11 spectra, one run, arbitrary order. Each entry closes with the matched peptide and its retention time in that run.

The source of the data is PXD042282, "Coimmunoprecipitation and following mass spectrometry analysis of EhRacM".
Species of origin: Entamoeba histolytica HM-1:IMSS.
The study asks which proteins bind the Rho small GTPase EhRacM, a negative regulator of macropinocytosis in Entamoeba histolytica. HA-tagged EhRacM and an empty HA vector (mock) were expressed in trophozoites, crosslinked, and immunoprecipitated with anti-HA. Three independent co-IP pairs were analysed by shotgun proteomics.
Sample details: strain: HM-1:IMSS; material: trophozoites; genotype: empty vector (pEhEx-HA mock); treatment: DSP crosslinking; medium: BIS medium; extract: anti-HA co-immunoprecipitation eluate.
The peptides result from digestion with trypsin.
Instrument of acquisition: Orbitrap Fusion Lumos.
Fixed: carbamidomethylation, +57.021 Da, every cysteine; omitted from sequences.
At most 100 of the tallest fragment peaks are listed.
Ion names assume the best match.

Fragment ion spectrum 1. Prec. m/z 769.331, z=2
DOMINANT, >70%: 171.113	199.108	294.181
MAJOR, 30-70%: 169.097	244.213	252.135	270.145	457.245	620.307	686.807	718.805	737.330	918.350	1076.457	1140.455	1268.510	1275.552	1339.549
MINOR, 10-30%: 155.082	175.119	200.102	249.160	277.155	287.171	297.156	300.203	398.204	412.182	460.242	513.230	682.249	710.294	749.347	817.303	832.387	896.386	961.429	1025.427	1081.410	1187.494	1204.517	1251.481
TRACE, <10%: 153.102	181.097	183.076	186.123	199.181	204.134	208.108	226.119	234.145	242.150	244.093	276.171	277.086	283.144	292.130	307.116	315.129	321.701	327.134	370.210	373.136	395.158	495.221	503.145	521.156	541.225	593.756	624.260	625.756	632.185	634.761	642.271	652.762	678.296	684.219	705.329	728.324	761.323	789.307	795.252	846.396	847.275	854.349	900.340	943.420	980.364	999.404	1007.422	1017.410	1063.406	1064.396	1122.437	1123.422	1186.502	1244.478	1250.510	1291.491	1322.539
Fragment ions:
294.18: y2
457.25: y3
620.31: y4
749.35: y5
896.39: y6
1025.43: y7
1140.46: y8
1268.51: y9
634.76: y9²⁺
1339.55: y10
718.81: y11²⁺
199.11: b2
270.15: b3
398.20: b4
513.23: b5
642.27: b6
789.31: b7
918.35: b8
1081.41: b9
1244.48: b10
276.17: y2-H2O
277.16: y2-NH3
832.39: y6-CH4SO
961.43: y7-CH4SO
1007.42: y7-H2O
1076.46: y8-CH4SO
1122.44: y8-H2O
1123.42: y8-NH3
1204.52: y9-CH4SO
1250.51: y9-H2O
1251.48: y9-NH3
625.76: y9-H2O²⁺
1275.55: y10-CH4SO
686.81: y11-CH4SO²⁺
710.29: y11-NH3²⁺
181.10: b2-H2O
252.14: b3-H2O
495.22: b5-H2O
624.26: b6-H2O
854.35: b8-CH4SO
900.34: b8-H2O
1017.41: b9-CH4SO
1063.41: b9-H2O
1064.40: b9-NH3
171.11: a2
242.15: a3
370.21: a4
737.33: precursor-CH4SO²⁺
169.10: internal PA
200.10: internal AQ
244.09: internal QD
277.09: internal EM(ox)
297.16: internal PAQ
315.13: internal AQD
327.13: internal YY
373.14: internal QDE
412.18: internal PAQD
521.16: internal DEM(ox)E
541.23: internal PAQDE
What it could be: {"TPAQDEM(ox)EYYFK": 0.99}
Eluted at 51.1 min

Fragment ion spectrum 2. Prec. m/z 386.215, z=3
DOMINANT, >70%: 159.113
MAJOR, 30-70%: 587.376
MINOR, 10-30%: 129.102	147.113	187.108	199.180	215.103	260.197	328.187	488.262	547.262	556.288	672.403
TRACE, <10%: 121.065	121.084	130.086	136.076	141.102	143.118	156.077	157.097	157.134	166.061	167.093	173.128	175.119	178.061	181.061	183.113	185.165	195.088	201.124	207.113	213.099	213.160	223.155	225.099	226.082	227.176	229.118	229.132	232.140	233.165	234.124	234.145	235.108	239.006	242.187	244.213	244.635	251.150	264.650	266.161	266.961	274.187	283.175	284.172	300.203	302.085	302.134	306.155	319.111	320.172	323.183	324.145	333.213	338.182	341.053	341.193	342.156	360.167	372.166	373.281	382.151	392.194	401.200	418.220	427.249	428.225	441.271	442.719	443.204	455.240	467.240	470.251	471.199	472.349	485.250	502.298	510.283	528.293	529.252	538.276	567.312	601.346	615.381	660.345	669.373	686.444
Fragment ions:
147.11: y1
284.17: y2
341.19: y3
488.26: y4
244.64: y4²⁺
601.35: y5
251.15: b2
338.18: b3
485.25: b4
556.29: b5
669.37: b6
129.10: y1-H2O
130.09: y1-NH3
266.16: y2-H2O
323.18: y3-H2O
470.25: y4-H2O
320.17: b3-H2O
467.24: b4-H2O
234.12: b4-H2O²⁺
538.28: b5-H2O
428.23: b8-H2O²⁺
223.16: a2
528.29: a5
342.16: internal FGH
372.17: internal HSF
443.20: internal HSFA
455.24: internal LFGH
What it could be: {"IHSFALFGHK": 0.99}
Eluted at 50.3 min

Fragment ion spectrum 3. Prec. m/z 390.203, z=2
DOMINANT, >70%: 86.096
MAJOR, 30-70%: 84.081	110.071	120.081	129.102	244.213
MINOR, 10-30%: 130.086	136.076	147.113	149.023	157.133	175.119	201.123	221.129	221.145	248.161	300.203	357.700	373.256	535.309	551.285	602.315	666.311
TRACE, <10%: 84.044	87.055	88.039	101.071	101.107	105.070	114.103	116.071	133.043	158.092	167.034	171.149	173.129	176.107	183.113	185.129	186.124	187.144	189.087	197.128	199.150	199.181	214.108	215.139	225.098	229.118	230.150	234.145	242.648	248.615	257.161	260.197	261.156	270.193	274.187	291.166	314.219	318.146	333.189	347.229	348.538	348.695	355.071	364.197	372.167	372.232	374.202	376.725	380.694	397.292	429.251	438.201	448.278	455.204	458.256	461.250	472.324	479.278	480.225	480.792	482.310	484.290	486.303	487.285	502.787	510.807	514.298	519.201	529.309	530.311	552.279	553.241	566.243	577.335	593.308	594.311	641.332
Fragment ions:
147.11: y1
234.15: y2
291.17: y3
438.20: y4
551.29: y5
666.31: y6
229.12: b2
129.10: y1-H2O
130.09: y1-NH3
374.20: y4-CH4SO
487.29: y5-CH4SO
602.32: y6-CH4SO
201.12: a2
318.15: internal IM(ox)G
84.08: immonium K-NH3
86.10: immonium L/I
88.04: immonium D
101.11: immonium K
What it could be: {"LDIM(ox)GSK": 0.99}
Eluted at 28.8 min

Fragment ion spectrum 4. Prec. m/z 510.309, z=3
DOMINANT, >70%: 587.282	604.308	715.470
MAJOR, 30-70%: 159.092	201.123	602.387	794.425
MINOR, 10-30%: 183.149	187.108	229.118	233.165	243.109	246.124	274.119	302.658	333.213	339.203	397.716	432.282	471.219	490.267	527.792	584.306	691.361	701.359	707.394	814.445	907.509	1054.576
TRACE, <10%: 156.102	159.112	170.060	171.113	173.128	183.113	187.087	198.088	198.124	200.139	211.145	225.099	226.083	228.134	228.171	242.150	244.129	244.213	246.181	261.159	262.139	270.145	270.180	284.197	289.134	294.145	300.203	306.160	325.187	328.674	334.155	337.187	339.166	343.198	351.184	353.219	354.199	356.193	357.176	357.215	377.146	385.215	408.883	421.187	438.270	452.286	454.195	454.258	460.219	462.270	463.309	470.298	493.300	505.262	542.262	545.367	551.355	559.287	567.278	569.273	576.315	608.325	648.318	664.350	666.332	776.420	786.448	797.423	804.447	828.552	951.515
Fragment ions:
246.18: y2
333.21: y3
432.28: y4
545.37: y5
602.39: y6
715.47: y7
828.55: y8
463.31: y9²⁺
228.17: b2
343.20: b3
490.27: b4
604.31: b5
302.66: b5²⁺
701.36: b6
351.18: b6²⁺
814.45: b7
211.15: b2-NH3
325.19: b3-H2O
587.28: b5-NH3
294.15: b5-NH3²⁺
797.42: b7-NH3
462.27: a4
576.32: a5
786.45: a7
159.11: internal VS-CO
171.11: internal LG
187.11: internal VS
270.18: internal GIV
284.20: internal LLG
357.22: internal GIVS
377.15: internal DFN
438.27: internal NPLL
What it could be: {"KVDFNPLLGIVSVK": 0.99}
Eluted at 76.3 min

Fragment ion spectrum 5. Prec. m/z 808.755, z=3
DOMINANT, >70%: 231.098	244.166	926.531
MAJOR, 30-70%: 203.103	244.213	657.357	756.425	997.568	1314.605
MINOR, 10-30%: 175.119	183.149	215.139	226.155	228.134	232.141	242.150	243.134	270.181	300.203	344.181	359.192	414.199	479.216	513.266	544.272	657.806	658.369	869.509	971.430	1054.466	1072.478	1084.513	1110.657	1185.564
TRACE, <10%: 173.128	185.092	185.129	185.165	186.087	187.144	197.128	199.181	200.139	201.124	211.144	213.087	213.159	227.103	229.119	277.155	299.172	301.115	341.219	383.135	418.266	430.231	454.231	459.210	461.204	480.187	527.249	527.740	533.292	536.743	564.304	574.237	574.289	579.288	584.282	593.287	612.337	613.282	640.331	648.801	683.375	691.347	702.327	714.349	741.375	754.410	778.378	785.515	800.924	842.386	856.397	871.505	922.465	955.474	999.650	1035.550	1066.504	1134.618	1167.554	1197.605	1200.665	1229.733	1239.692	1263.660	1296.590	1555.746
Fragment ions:
244.17: y2
359.19: y3
430.23: y4
544.27: y5
657.36: y6
756.43: y7
869.51: y8
926.53: y9
997.57: y10
1110.66: y11
1239.69: y12
231.10: b2
344.18: b3
459.21: b4
574.24: b5
702.33: b6
1072.48: b10
536.74: b10²⁺
1185.56: b11
593.29: b11²⁺
1314.61: b12
657.81: b12²⁺
714.35: b13²⁺
1555.75: b15
778.38: b15²⁺
226.16: y2-H2O
527.25: y5-NH3
640.33: y6-NH3
213.09: b2-H2O
1054.47: b10-H2O
527.74: b10-H2O²⁺
1167.55: b11-H2O
584.28: b11-H2O²⁺
1296.59: b12-H2O
648.80: b12-H2O²⁺
203.10: a2
173.13: internal SI-CO
185.13: internal LA
185.17: internal LV-CO
186.09: internal NA
200.14: internal LN-CO
201.12: internal SI
213.16: internal LV
215.14: internal EL-CO
227.10: internal PE
228.13: internal LN
229.12: internal LD
242.15: internal LAG
243.13: internal EL
270.18: internal GLV
299.17: internal LNA
301.12: internal NAD
341.22: internal AGLV
414.20: internal LNAD
613.28: internal PEGSIE
What it could be: {"TELDDKPEGSIELAGLVLNADPK": 0.99}
Eluted at 75.2 min

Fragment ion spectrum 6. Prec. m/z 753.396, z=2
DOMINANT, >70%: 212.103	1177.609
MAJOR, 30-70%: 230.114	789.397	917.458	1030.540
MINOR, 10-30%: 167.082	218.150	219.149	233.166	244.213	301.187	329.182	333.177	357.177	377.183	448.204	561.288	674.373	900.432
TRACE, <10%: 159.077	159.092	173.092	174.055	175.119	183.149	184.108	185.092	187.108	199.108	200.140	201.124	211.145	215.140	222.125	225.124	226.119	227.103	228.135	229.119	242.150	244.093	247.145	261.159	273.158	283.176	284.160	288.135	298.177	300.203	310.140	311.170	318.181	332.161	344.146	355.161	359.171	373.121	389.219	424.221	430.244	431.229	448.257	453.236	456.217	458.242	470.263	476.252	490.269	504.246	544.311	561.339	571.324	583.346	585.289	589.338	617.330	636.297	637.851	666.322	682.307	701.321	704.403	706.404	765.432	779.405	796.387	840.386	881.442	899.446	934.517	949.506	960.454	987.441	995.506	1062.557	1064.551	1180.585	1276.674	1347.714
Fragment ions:
218.15: y2
333.18: y3
448.20: y4
561.29: y5
674.37: y6
789.40: y7
917.46: y8
1030.54: y9
1177.61: y10
1276.67: y11
1347.71: y12
159.08: b2
230.11: b3
329.18: b4
476.25: b5
589.34: b6
200.14: y2-H2O
201.12: y2-NH3
899.45: y8-H2O
900.43: y8-NH3
212.10: b3-H2O
311.17: b4-H2O
458.24: b5-H2O
571.32: b6-H2O
301.19: a4
448.26: a5
561.34: a6
173.09: internal TA
219.15: internal VF-CO
229.12: internal DI
233.17: internal FL-CO
242.15: internal LQ
244.09: internal QD
247.15: internal VF
261.16: internal FL
318.18: internal AVF
344.15: internal LDD
357.18: internal LQD
389.22: internal FLQ
470.26: internal LQDI
504.25: internal FLQD
What it could be: {"GTAVFLQDILDDAK": 0.99}
Eluted at 83.6 min

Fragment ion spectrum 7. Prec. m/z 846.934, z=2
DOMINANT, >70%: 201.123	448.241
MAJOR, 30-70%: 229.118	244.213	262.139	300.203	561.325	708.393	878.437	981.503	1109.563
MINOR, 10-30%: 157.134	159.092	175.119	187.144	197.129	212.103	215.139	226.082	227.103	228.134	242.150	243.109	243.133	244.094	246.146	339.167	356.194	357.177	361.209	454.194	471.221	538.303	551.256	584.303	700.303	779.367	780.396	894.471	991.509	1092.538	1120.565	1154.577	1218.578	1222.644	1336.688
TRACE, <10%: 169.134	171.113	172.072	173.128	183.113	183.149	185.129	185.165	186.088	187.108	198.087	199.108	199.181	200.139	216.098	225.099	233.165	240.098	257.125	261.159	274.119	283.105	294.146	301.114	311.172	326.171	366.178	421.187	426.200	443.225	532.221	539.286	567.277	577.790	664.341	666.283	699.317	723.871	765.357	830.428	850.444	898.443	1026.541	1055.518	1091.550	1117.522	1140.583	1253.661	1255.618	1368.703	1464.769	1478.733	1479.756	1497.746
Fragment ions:
262.14: y2
361.21: y3
448.24: y4
561.33: y5
708.39: y6
894.47: y7
981.50: y8
1109.56: y9
1222.64: y10
1336.69: y11
229.12: b2
357.18: b3
471.22: b4
584.30: b5
1091.55: y9-H2O
1092.54: y9-NH3
723.87: y12-H2O²⁺
339.17: b3-H2O
454.19: b4-NH3
567.28: b5-NH3
201.12: a2
443.23: a4
187.11: internal SV
198.09: internal QS-H2O
200.14: internal NL-CO
216.10: internal QS
228.13: internal NL
233.17: internal FI-CO
242.15: internal LQ
243.11: internal QN
261.16: internal FI
274.12: internal SW
356.19: internal LQN
421.19: internal SWF
159.09: immonium W
What it could be: {"DLQNLQSWFISVDK": 0.99}
Eluted at 86.6 min

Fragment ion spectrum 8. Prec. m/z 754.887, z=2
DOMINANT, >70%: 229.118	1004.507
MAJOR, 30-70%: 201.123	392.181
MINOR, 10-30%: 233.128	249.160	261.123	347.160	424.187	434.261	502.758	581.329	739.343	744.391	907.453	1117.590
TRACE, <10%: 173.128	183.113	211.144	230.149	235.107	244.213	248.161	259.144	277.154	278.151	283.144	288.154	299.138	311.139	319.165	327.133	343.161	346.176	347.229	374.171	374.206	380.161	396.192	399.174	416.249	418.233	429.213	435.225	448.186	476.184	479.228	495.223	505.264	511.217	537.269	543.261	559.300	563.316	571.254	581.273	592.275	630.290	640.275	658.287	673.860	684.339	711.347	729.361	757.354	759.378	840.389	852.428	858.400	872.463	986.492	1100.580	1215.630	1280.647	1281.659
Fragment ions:
248.16: y2
347.23: y3
434.26: y4
581.33: y5
744.39: y6
907.45: y7
1004.51: y8
502.76: y8²⁺
1117.59: y9
559.30: y9²⁺
1280.65: y10
229.12: b2
392.18: b3
505.26: b4
230.15: y2-H2O
416.25: y4-H2O
563.32: y5-H2O
986.49: y8-H2O
374.17: b3-H2O
201.12: a2
211.14: internal LP
233.13: internal PY-CO
235.11: internal FS
249.16: internal LY-CO
261.12: internal PY
277.15: internal LY
283.14: internal YF-CO
288.15: internal SVT
299.14: internal YY-CO
311.14: internal YF
327.13: internal YY
374.21: internal YLP
424.19: internal PYY
435.23: internal FSVT
537.27: internal YLPY
571.25: internal PYYF
658.29: internal PYYFS
757.35: internal PYYFSV
1281.66: y10 isotope
What it could be: {"DLYLPYYFSVTK": 0.99}
Eluted at 82.0 min

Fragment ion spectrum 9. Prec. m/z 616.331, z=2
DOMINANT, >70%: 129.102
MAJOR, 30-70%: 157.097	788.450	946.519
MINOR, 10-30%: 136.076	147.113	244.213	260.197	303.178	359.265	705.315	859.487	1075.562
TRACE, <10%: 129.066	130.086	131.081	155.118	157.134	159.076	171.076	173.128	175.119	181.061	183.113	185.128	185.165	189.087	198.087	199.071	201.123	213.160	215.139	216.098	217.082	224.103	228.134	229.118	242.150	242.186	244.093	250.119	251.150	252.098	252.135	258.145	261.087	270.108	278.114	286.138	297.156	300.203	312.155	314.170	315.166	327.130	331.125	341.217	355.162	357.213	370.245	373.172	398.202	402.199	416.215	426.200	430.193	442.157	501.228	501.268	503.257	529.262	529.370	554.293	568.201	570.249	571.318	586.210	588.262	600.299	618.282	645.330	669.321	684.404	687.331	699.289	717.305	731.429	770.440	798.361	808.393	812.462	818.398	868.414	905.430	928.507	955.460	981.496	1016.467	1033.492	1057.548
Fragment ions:
147.11: y1
260.20: y2
359.27: y3
529.37: y5
731.43: y7
788.45: y8
859.49: y9
946.52: y10
1075.56: y11
157.10: b2
286.14: b3
373.17: b4
501.23: b6
130.09: y1-NH3
242.19: y2-H2O
357.21: y7-H2O²⁺
770.44: y8-H2O
928.51: y10-H2O
1057.55: y11-H2O
355.16: b4-H2O
426.20: b5-H2O
129.10: a2
258.15: a3
129.07: internal AG
131.08: internal SA-CO
159.08: internal SA
185.17: internal LV-CO
189.09: internal ES-CO
198.09: internal SAG-H2O
199.07: internal ES-H2O
201.12: internal VE-CO
213.16: internal LV
216.10: internal SAG
217.08: internal ES
229.12: internal VE
244.09: internal AGD
331.13: internal SAGD
What it could be: {"GVESAGDSGLVIK": 0.99}
Eluted at 47.5 min

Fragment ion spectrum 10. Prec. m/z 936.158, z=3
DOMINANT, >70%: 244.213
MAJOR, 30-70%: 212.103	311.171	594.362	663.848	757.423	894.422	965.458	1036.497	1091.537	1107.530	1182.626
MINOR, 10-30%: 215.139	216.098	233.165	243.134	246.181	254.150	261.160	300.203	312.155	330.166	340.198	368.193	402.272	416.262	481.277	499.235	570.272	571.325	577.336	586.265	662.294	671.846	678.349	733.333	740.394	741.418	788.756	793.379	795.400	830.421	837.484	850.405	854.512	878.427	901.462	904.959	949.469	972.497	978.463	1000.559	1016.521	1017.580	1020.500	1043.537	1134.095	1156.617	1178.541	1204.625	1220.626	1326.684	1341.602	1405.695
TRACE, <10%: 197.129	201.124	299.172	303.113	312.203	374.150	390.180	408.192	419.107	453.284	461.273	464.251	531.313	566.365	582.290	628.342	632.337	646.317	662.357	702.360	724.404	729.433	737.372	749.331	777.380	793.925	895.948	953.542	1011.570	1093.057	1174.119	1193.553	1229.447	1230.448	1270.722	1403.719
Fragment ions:
246.18: y2
402.27: y4
531.31: y5
678.35: y6
793.38: y7
894.42: y8
965.46: y9
1036.50: y10
1107.53: y11
1220.63: y12
1405.70: y14
261.16: b2
571.33: b5
628.34: b6
854.51: b8
1017.58: b9
1270.72: b12
830.42: y8-CH4SO
901.46: y9-CH4SO
972.50: y10-CH4SO
1043.54: y11-CH4SO
1156.62: y12-CH4SO
340.20: b3-H2O
724.40: b7-NH3
837.48: b8-NH3
1000.56: b9-NH3
233.17: a2
254.15: internal PVG
299.17: internal NAL
303.11: internal GMN
311.17: internal PNV
368.19: internal PNVG
374.15: internal GMNA
481.28: internal PNVGL
499.24: internal PVGMN
570.27: internal PVGMNA
594.36: internal PNVGLL
What it could be: {"LFPNVGLLYPVGMNALAAATDM(ox)EGVVK": 0.99}
Eluted at 90.5 min

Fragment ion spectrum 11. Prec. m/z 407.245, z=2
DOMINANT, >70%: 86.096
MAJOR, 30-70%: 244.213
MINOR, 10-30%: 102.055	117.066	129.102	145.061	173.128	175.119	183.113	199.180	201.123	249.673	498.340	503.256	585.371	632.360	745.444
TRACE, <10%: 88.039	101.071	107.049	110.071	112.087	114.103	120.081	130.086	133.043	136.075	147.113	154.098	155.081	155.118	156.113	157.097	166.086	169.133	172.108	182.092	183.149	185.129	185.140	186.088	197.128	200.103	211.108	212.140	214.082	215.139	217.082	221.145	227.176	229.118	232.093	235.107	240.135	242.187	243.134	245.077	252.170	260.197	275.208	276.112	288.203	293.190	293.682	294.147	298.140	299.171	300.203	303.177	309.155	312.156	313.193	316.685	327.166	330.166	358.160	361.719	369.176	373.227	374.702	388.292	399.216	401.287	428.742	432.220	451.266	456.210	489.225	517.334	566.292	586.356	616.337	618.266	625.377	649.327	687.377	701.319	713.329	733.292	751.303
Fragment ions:
175.12: y1
288.20: y2
401.29: y3
498.34: y4
249.67: y4²⁺
585.37: y5
293.19: y5²⁺
229.12: b2
211.11: b2-H2O
298.14: b3-H2O
102.06: a1
201.12: a2
86.10: immonium L/I
112.09: immonium R-NH3
What it could be: {"EVSPIIR": 0.95}
Likely co-fragmented peptide: SGSLELDELKK [z=3] - b2 145.06, y1 147.11, b3 232.09, y2 275.21, y3 388.29, y4 517.33, y5 632.36, y6 745.44
Eluted at 40.3 min